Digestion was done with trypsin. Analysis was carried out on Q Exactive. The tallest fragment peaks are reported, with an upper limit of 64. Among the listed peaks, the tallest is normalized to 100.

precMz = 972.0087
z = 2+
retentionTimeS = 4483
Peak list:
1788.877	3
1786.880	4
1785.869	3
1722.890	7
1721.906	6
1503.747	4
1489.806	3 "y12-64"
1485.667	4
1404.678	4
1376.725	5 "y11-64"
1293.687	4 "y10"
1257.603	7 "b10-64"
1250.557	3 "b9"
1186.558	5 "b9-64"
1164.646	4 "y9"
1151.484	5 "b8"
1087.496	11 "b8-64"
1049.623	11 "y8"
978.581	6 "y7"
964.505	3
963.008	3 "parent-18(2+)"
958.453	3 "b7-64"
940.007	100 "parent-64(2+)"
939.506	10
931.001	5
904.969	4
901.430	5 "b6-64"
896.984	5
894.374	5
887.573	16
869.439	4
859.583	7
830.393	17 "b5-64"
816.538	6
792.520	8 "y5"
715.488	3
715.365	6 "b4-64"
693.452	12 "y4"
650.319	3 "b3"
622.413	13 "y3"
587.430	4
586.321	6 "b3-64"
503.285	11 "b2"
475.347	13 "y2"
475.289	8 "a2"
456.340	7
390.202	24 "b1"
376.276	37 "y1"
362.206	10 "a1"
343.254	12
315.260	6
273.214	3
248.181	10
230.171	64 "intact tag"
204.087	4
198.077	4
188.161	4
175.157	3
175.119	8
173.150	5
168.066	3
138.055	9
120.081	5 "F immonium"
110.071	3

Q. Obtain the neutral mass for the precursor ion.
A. The calculation (m/z − 1.00728) × 2 returns 1942.003 Da.

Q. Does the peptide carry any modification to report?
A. Yes. Modification(s): a TMT 6/10/11-plex tag on the N-terminus, carbamidomethylation on C1, oxidation on M3 and a TMT 6/10/11-plex tag on K13.

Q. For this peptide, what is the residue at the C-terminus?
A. Lysine, K.

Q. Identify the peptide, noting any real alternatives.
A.
1. (+229.16)-C(+57.02)LM(+15.99)EDAGEVAFVK(+229.16)	99%

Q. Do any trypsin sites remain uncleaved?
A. Zero.

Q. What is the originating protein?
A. Serotransferrin (INHCA, A0A8C0TKF4), residues 267 to 279 (shared; other genes: 1).

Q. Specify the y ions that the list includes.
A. y1, y2, y3, y4, y5, y7, y8, y9 and y10.

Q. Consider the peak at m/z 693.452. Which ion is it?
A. The ion y4 accounts for m/z 693.452: the last 4 residues (AFVK), charge 1+.